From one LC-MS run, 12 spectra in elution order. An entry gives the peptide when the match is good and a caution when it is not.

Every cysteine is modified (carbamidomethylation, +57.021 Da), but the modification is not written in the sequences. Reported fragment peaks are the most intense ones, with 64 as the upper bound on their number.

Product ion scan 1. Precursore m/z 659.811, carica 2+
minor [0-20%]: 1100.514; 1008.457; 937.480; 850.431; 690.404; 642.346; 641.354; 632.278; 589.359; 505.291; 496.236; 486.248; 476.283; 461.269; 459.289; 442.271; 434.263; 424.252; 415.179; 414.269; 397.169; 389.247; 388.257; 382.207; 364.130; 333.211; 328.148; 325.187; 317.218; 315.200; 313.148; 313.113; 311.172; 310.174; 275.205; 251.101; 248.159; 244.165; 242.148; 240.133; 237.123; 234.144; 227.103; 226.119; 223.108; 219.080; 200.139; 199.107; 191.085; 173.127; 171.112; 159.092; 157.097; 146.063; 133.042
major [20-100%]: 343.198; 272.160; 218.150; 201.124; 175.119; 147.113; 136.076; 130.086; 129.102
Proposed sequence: MSYSCTISNKK
Match confidence: confident
Lower-ranked matches: none
Calculated mass: 1317.6057 Da
Termini: one end was not made by the enzyme
Peak annotations: 129.102: y1-H2O; 130.086: y1-NH3; 133.042: imm(C(cam)); 136.076: imm(Y); 147.113: y1; 191.085: a2; 219.080: b2; 275.205: y2; 364.130: b3-H2O; 389.247: y3; 476.283: y4; 589.359: y5; 690.404: y6; 850.431: y7; 937.480: y8; 1100.514: y9

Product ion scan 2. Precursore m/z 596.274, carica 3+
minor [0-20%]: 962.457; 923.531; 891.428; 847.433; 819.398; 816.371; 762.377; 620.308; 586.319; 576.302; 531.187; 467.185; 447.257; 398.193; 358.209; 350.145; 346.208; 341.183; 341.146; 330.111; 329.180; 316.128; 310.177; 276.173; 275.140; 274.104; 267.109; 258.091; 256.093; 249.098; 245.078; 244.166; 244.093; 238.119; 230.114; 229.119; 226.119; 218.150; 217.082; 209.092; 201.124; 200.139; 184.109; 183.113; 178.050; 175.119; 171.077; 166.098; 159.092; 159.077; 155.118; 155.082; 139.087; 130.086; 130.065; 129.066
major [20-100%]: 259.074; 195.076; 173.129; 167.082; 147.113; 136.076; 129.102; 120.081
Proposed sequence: QM[+15.9949]ASDFKAEWETQAK selected as M+1
Match confidence: probable
Lower-ranked matches: none
Calculated mass: 1784.8039 Da
Peak annotations: 120.081: imm(F); 129.102: y1-H2O; 130.086: y1-NH3; 147.113: y1; 159.092: imm(W); 200.139: y2-H2O; 201.124: y2-NH3; 218.150: y2; 256.093: ASD-H2O internal; 258.091: b2-H2O; 259.074: b2-NH3; 274.104: ASD internal; 329.180: y3-NH3; 330.111: b3-NH3; 346.208: y3; 447.257: y4; 531.187: b5-H2O; 576.302: y5; 762.377: y6; 891.428: y7; 962.457: y8

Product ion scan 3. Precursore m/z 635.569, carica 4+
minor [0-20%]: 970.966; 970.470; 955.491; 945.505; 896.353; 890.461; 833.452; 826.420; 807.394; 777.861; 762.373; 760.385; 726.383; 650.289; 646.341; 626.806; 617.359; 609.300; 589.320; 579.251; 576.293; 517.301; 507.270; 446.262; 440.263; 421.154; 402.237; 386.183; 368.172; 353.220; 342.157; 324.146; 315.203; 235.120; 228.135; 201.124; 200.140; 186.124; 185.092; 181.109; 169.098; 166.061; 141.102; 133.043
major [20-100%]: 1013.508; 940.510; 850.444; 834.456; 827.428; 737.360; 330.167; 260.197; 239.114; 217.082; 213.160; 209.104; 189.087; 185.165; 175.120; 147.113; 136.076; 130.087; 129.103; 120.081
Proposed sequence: IVFTHPAESGHAMDVGKNEAGEIK selected as M+2
Match confidence: probable
Lower-ranked matches: none
Calculated mass: 2536.2380 Da
Peak annotations: 120.081: imm(F); 129.103: y1-H2O; 130.087: y1-NH3; 147.113: y1; 185.165: a2; 213.160: b2; 260.197: y2; 368.172: FTH-H2O internal; 386.183: FTH internal; 446.262: y4; 517.301: y5; 579.251: PAESGH internal; 646.341: y6; 760.385: y7; 945.505: y9; 970.470: y19 2+; 970.966: y19 2+ M+1

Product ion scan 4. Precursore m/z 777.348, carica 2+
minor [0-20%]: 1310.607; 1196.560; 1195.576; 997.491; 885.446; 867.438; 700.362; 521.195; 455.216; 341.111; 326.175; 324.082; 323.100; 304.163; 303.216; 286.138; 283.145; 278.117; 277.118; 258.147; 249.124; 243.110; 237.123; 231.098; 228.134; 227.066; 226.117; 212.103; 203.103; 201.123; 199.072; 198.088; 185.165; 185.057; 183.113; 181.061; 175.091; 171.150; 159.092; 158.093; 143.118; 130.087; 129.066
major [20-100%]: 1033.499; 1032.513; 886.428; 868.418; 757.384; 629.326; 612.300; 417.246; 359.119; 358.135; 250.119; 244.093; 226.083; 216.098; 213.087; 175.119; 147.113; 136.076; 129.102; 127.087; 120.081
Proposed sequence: NENYFQ[+0.9840]GAPDIER
Match confidence: possible
Lower-ranked matches: NEN[+0.9840]YFQGAPDIER (possible)
The peaks do not settle the modification site.
Peak annotations, taking the likeliest candidate: 120.081: imm(F); 129.066: GA internal; 136.076: imm(Y); 158.093: y1-NH3; 175.119: y1; 213.087: PD internal; 216.098: a2; 226.083: b2-H2O; 226.117: GAP internal; 227.066: b2-NH3; 244.093: b2; 249.124: FQ[+0.9840]-CO internal; 277.118: FQ[+0.9840] internal; 304.163: y2; 341.111: b3-NH3; 358.135: b3; 417.246: y3; 455.216: PDIE internal; 521.195: b4; 612.300: y5-NH3; 629.326: y5; 700.362: y6; 757.384: y7; 868.418: y8-H2O; 886.428: y8; 1033.499: y9; 1196.560: y10; 1310.607: y11

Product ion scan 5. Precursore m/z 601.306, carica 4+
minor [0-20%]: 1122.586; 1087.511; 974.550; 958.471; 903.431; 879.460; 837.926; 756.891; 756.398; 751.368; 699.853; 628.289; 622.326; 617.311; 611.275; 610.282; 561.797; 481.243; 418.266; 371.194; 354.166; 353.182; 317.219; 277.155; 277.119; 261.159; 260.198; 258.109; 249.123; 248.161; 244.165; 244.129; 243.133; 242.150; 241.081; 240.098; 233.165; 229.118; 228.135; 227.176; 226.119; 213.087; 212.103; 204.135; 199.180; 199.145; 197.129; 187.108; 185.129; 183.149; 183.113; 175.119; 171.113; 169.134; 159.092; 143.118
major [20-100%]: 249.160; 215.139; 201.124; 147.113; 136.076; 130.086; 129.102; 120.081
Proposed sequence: QELQEVYLFEDKKETCLTK selected as M+1
Match confidence: confident
Lower-ranked matches: none
Calculated mass: 2400.1883 Da
Peak annotations: 120.081: imm(F); 129.102: y1-H2O; 130.086: y1-NH3; 136.076: imm(Y); 147.113: y1; 197.129: LT-H2O internal; 201.124: EV-CO internal; 215.139: LT internal; 229.118: EV internal; 233.165: LF-CO internal; 240.098: b2-H2O; 241.081: b2-NH3; 242.150: LQ internal; 243.133: EL internal; 244.129: DK internal; 248.161: y2; 249.123: FE-CO internal; 249.160: YL-CO internal; 258.109: b2; 261.159: LF internal; 277.119: FE internal; 277.155: YL internal; 353.182: b3-H2O; 354.166: b3-NH3; 371.194: b3; 481.243: b4-H2O; 561.797: y9 2+; 610.282: b5-H2O; 611.275: b5-NH3; 617.311: y10-H2O 2+; 622.326: y5; 699.853: y11 2+; 751.368: y6; 756.398: y12 2+; 837.926: y13 2+; 879.460: y7; 1122.586: y9

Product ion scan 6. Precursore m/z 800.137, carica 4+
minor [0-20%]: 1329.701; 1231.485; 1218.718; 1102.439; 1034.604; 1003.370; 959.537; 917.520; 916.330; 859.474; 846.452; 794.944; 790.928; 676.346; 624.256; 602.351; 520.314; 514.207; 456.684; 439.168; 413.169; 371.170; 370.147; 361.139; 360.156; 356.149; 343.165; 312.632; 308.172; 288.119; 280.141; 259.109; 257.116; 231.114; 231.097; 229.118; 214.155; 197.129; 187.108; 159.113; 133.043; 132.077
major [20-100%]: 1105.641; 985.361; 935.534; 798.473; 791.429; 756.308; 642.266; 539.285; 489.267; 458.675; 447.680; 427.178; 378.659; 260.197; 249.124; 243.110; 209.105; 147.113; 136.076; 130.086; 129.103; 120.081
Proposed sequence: HAAM[+15.9949]SQNCSVEFTEGANQIAVHPVINDIK selected as M+1
Match confidence: confident
Lower-ranked matches: none
Calculated mass: 3195.5077 Da
Peak annotations: 120.081: imm(F); 129.103: y1-H2O; 130.086: y1-NH3; 133.043: imm(C(cam)); 147.113: y1; 159.113: SV-CO internal; 187.108: SV internal; 197.129: PV internal; 209.105: b2; 229.118: VE internal; 231.097: TE internal; 231.114: FT-H2O internal; 243.110: QN internal; 249.124: FT internal; 260.197: y2; 280.141: b3; 288.119: TEG internal; 308.172: AVH internal; 312.632: b6-H2O 2+; 370.147: b7-NH3 2+; 371.170: GANQ internal; 378.659: b7 2+; 427.178: b4; 458.675: b8 2+; 489.267: y4; 514.207: b5; 539.285: PVIND internal; 602.351: y5; 624.256: b6-H2O; 642.266: b6; 756.308: b7; 794.944: y15 2+; 798.473: y7; 859.474: y16 2+; 917.520: y8-H2O; 935.534: y8; 985.361: b9-H2O; 1003.370: b9; 1034.604: y9; 1102.439: b10; 1105.641: y10; 1218.718: y11; 1231.485: b11

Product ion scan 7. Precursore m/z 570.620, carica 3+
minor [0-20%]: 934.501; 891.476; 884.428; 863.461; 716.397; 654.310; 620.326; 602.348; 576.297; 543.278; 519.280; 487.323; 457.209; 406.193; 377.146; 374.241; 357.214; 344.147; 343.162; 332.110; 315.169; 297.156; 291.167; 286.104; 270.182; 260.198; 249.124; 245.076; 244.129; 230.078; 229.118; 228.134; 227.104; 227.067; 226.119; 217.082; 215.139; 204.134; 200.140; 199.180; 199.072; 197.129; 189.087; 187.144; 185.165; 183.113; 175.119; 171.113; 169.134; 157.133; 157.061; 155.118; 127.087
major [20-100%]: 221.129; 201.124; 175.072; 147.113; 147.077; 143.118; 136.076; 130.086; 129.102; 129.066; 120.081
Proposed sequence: SSEDLDKAFNDINIK selected as M+1
Match confidence: confident
Lower-ranked matches: none
Calculated mass: 1707.8315 Da
Peak annotations: 120.081: imm(F); 129.102: y1-H2O; 130.086: y1-NH3; 147.077: a2; 147.113: y1; 157.061: b2-H2O; 175.072: b2; 260.198: y2; 286.104: b3-H2O; 315.169: DKA internal; 332.110: SED internal; 343.162: NDI internal; 344.147: DLD internal; 357.214: y3-NH3; 374.241: y3; 377.146: FND internal; 487.323: y4; 602.348: y5; 716.397: y6; 863.461: y7; 934.501: y8

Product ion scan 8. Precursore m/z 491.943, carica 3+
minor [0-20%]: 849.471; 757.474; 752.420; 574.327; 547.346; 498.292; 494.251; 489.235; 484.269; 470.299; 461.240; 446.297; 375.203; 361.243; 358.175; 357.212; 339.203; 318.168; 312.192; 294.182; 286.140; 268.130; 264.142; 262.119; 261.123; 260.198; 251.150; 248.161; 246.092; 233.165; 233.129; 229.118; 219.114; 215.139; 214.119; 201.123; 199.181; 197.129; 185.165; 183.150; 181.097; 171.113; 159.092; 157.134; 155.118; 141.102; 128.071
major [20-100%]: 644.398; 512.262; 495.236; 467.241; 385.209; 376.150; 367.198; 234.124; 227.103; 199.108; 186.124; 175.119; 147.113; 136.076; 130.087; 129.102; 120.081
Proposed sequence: [+26.0157]-KGYHIPYDLLTK
Match confidence: probable
Lower-ranked matches: none
Calculated mass: 1472.8028 Da
Peak annotations: 129.102: y1-H2O; 130.087: y1-NH3; 136.076: imm(Y); 147.113: y1; 155.118: b1; 248.161: y2; 358.175: b3-NH3; 361.243: y3; 375.203: b3; 484.269: a4; 494.251: b4-H2O; 495.236: b4-NH3; 512.262: b4; 752.420: y6; 849.471: y7

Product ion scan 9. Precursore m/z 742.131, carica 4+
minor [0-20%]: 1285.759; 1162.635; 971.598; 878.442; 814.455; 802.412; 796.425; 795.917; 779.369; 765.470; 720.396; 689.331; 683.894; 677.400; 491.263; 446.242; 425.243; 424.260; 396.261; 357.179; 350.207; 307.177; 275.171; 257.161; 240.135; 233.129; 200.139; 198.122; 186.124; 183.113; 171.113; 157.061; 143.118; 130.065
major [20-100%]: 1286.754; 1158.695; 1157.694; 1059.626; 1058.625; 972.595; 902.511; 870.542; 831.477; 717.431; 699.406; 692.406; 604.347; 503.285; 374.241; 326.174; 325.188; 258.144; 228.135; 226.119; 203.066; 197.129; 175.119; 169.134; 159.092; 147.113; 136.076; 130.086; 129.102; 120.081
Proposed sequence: KGGTFLLNAPYGKNEIWDNM[+15.9949]PVEVQK selected as M+1
Match confidence: probable
Lower-ranked matches: KGGTFLLNAPYGKNEIW[+15.9949]DNMPVEVQK selected as M+1 (unlikely)
The peaks do not settle the modification site.
Calculated mass: 2963.4851 Da
Peak annotations, taking the likeliest candidate: 120.081: imm(F); 129.102: y1-H2O; 130.086: y1-NH3; 136.076: imm(Y); 147.113: y1; 159.092: imm(W); 186.124: b2; 226.119: b3-NH3; 257.161: y2-H2O; 258.144: y2-NH3; 275.171: y2; 326.174: PVE internal; 350.207: y6 2+; 357.179: NEI internal; 374.241: y3; 425.243: PVEV internal; 446.242: PYGK internal; 491.263: b5; 503.285: y4; 604.347: b6; 689.331: PYGKNE internal; 699.406: y6; 717.431: b7; 795.917: b15 2+; 796.425: b15 2+ M+1; 814.455: b8-NH3; 831.477: b8; 902.511: b9; 1162.635: b11

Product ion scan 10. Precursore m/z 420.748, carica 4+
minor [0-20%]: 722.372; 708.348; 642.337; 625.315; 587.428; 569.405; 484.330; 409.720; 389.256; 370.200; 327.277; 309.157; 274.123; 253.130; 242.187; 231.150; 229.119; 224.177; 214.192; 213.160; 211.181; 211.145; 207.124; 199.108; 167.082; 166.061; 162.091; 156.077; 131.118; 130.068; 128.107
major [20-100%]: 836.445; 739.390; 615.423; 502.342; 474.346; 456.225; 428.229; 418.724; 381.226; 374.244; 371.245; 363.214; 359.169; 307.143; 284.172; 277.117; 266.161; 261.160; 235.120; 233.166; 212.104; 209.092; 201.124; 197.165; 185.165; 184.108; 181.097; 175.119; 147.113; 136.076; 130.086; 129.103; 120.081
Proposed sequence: KLFLLVEPPNFPHK selected as M+1
Match confidence: confident
Lower-ranked matches: none
Calculated mass: 1677.9606 Da
Peak annotations: 120.081: imm(F); 129.103: y1-H2O; 130.086: y1-NH3; 147.113: y1; 214.192: a2; 224.177: b2-H2O; 242.187: b2; 266.161: y2-H2O; 284.172: y2; 309.157: PPN internal; 359.169: PNF internal; 363.214: y3-H2O; 370.200: y6 2+; 371.245: b3-H2O; 374.244: LFL internal; 381.226: y3; 389.256: b3; 418.724: y7 2+; 456.225: PPNF internal; 474.346: a4; 484.330: b4-H2O; 502.342: b4; 587.428: a5; 615.423: b5; 625.315: y5-NH3; 642.337: y5; 739.390: y6; 836.445: y7

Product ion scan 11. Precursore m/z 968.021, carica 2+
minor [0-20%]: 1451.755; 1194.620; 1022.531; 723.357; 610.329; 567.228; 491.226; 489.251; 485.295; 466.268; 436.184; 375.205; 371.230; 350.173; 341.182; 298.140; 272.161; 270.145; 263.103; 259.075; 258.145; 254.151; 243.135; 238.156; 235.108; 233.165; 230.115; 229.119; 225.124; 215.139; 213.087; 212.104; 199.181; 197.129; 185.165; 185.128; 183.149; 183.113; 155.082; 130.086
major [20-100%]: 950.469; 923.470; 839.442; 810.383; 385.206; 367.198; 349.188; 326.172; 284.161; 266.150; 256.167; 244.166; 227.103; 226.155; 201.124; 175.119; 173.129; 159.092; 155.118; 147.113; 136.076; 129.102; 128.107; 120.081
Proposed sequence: [+42.0106]-LQTVGSLTAVISSFNMPK
Match confidence: probable
Lower-ranked matches: none
Calculated mass: 1934.0183 Da
Peak annotations: 120.081: imm(F); 128.107: a1; 129.102: y1-H2O; 130.086: y1-NH3; 147.113: y1; 173.129: TV-CO internal; 183.113: TV-H2O internal; 197.129: LT-H2O internal; 201.124: TV internal; 212.104: QT-H2O internal; 215.139: LT internal; 226.155: y2-H2O; 230.115: QT internal; 235.108: SF internal; 244.166: y2; 254.151: TAV-H2O internal; 256.167: a2; 258.145: TVG internal; 266.150: b2-H2O; 272.161: TAV internal; 284.161: b2; 367.198: b3-H2O; 371.230: AVIS internal; 375.205: y3; 385.206: b3; 436.184: SSFN internal; 466.268: b4-H2O; 489.251: y4; 610.329: b6-H2O; 723.357: y6; 810.383: y7; 923.470: y8; 1022.531: y9; 1194.620: y11; 1451.755: y14

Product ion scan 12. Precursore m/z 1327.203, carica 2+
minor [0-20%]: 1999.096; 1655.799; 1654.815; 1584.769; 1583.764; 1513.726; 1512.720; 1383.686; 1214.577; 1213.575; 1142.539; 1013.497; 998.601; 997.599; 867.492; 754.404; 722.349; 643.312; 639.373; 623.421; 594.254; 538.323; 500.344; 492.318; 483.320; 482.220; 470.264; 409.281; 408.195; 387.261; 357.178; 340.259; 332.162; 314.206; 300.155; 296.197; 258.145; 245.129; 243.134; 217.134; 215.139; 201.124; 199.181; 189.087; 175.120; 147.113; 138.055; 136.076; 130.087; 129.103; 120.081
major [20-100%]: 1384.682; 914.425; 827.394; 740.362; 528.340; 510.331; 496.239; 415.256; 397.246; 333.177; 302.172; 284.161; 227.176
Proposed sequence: TSILILENLAAEGLAEVSSPFYGEK selected as M+2
Match confidence: confident
Lower-ranked matches: none
Calculated mass: 2650.3742 Da
Peak annotations: 120.081: imm(F); 129.103: y1-H2O; 130.087: y1-NH3; 136.076: imm(Y); 147.113: y1; 189.087: b2; 199.181: IL-CO internal; 201.124: SI internal; 215.139: LE-CO internal; 217.134: PF-CO internal; 227.176: IL internal; 243.134: LE internal; 245.129: PF internal; 258.145: y2-H2O; 284.161: b3-H2O; 296.197: SIL-H2O internal; 300.155: EGL internal; 302.172: b3; 314.206: SIL internal; 332.162: SPF internal; 333.177: y3; 340.259: ILI internal; 357.178: LEN internal; 387.261: a4; 397.246: b4-H2O; 408.195: PFY internal; 415.256: b4; 470.264: ILEN internal; 496.239: y4; 500.344: a5; 510.331: b5-H2O; 528.340: b5; 594.254: PFYGE internal; 643.312: y5; 722.349: y6-H2O; 740.362: y6; 827.394: y7; 867.492: b8-NH3; 914.425: y8; 997.599: b9; 998.601: b9 M+1; 1013.497: y9; 1142.539: y10; 1213.575: y11; 1214.577: y11 M+1; 1383.686: y13; 1384.682: y13 M+1; 1512.720: y14; 1513.726: y14 M+1; 1583.764: y15; 1584.769: y15 M+1

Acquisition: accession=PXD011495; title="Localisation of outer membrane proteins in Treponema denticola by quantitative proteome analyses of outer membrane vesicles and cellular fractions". Source organism: Treponema denticola ATCC 35405. Experimental condition: strain: ATCC 35405. Enzyme: trypsin. Instrument used: Q Exactive. Fragmentation used: HCD.